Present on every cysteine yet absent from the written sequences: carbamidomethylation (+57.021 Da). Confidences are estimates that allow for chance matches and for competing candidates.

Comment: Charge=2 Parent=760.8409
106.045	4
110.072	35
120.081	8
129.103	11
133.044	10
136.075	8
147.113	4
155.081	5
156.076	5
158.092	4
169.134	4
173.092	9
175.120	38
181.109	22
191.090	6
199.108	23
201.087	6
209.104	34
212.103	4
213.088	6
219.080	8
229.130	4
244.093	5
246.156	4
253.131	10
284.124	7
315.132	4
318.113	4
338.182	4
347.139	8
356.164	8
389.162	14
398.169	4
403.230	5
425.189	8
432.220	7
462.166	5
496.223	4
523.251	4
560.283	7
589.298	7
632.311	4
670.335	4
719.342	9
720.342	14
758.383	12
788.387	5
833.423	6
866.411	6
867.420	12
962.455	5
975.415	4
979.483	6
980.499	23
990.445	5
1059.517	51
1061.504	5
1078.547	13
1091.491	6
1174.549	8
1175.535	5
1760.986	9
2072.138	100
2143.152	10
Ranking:
  M(ox)AQDPELMADVER [99%]
Modified residues: oxidation on M1
Chemical formula: C61H101N17O24S2
Error: +1.7 ppm
Share of listed intensity explained: 25%
Backbone bonds with an ion: 9 of 12
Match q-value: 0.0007
Protein match: Phosphoenolpyruvate-protein phosphotransferase (ptsI, A0ABY3ZB37)
Residues: 78-90
Organism: Streptomyces rimosus
Specificity: one end was not made by the enzyme
Residues whose order the peaks leave open: M1-A2, A9-D10, V11-E12
Labelled peaks:
ion	m/z
y(1)	175.12
y(3)	403.23
y(5)	589.30
y(6)	720.34
y(7)	833.42
y(8)	962.46
y(9)	1059.52
y(10)	1174.55
b(2)	219.08
b(3)	347.14
b(4)	462.17
y(1)-NH3	158.09
b(2)-CH4SO	155.08
b(4)-CH4SO	398.17
int. AQD	315.13
int. MAD	318.11

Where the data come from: The sample originates from Streptomyces rimosus subsp. rimosus. Experimental condition: material: cells. Proteins were cut into peptides with trypsin. Which instrument? Q Exactive HF. Multiply charged fragments may be listed at their singly charged m/z, since the data were charge-deconvoluted.